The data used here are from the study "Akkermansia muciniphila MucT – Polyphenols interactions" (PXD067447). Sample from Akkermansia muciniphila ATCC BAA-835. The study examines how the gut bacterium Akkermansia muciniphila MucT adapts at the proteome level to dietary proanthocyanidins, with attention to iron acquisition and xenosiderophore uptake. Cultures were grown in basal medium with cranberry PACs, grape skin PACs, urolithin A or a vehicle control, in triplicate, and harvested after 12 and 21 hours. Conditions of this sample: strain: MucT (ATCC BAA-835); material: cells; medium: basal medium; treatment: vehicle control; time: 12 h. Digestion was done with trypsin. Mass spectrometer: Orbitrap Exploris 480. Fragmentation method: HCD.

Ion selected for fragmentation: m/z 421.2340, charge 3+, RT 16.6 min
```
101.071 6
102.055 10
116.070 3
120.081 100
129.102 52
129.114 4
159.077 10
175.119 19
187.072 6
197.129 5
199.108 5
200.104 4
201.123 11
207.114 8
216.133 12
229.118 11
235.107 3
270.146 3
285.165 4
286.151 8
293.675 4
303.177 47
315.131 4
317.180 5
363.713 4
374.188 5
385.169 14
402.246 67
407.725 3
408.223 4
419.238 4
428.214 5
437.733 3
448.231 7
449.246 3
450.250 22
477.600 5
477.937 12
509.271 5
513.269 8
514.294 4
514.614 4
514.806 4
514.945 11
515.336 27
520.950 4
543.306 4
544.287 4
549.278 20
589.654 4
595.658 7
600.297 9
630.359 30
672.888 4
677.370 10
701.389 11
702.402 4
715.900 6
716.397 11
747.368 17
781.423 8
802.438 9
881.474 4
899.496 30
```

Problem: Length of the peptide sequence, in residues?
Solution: Length: 11 residues.

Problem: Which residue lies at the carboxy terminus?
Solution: Arginine, written R.

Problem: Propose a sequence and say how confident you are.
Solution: {"FSKPTADLVQR": "99%"}

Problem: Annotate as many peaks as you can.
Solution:
  175.12 y1
  303.18 y2
  402.25 y3
  515.34 y4
  630.36 y5
  701.39 y6
  802.44 y7
  899.50 y8
  450.25 y8^2+
  514.29 y9^2+
  235.11 b2
  747.37 b7
  374.19 b7^2+
  544.29 b10^2+
  285.17 y2-H2O
  286.15 y2-NH3
  881.47 y8-H2O
  207.11 a2
  159.08 internal-AD-CO
  187.07 internal-AD
  199.11 internal-PT
  216.13 internal-SK
  270.15 internal-PTA
  385.17 internal-PTAD
  101.07 imm. Q
  120.08 imm. F
  129.11 imm. R
Likely co-fragmented peptide: IDAQLESGDRKPIKTWSR [z=5] - b2 229.12, b4 428.21, y3 448.23, y4 549.28, y5 677.37